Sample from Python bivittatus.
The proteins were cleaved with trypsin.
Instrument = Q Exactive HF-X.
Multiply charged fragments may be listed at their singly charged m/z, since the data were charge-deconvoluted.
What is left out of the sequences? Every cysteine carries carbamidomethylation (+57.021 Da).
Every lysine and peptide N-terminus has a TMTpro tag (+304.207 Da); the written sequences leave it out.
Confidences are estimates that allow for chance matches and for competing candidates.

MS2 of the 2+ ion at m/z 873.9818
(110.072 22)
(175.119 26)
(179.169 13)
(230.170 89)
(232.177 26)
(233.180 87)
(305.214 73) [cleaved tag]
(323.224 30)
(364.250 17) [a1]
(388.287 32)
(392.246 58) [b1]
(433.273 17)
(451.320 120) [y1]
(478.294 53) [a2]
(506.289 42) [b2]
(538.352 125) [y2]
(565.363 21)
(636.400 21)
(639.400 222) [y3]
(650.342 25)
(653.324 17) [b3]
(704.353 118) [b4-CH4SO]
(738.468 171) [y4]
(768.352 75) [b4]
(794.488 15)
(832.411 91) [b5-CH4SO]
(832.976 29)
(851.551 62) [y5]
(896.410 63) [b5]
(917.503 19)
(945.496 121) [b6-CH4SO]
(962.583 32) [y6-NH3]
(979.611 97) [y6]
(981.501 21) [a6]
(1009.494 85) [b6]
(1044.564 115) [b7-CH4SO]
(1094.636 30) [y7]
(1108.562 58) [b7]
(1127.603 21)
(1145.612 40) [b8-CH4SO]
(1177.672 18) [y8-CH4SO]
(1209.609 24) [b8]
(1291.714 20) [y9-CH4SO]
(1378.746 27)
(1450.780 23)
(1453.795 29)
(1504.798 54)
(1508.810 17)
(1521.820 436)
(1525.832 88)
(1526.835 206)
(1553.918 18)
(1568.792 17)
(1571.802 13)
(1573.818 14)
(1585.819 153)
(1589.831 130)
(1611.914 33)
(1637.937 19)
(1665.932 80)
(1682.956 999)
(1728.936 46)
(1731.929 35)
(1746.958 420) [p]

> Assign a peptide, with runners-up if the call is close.
SNM(ox)DQIVTSK
Estimated probability: 99%

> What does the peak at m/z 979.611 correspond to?
m/z 979.611, ion y6, the last 6 residues (QIVTSK), charge 1+.

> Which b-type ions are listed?
b1, b2, b3, b4, b5, b6, b7 and b8.

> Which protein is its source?
Protein Niban (FAM129A, A0A9F2R2V3), residues 311 to 320.